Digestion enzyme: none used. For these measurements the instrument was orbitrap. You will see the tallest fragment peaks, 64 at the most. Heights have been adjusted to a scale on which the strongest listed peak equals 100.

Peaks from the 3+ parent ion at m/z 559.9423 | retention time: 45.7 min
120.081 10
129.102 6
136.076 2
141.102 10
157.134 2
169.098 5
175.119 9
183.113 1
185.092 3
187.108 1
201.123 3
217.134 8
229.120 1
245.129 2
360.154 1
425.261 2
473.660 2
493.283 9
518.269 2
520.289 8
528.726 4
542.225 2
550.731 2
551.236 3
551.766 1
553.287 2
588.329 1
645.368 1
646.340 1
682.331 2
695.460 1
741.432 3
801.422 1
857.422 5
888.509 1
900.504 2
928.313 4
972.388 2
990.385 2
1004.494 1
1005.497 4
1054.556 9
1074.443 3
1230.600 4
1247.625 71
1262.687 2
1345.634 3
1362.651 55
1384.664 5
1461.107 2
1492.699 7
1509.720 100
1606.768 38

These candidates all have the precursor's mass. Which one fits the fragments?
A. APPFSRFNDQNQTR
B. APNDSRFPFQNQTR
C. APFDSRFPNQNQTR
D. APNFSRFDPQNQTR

The peptide is APFDSRFPNQNQTR (C). Compare the matched b and y ions: 5 for A, 5 for B, 9 for C and 5 for D.

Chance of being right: 99%
Assignments:
120.081 → immonium F
141.102 → a2
169.098 → b2
175.119 → y1
217.134 → PF-CO internal
245.129 → PF internal
360.154 → PFD internal
518.269 → y4
857.422 → y7
1004.494 → y8
1230.600 → y10-NH3
1247.625 → y10
1345.634 → y11-NH3
1362.651 → y11
1492.699 → y12-NH3
1509.720 → y12
1606.768 → y13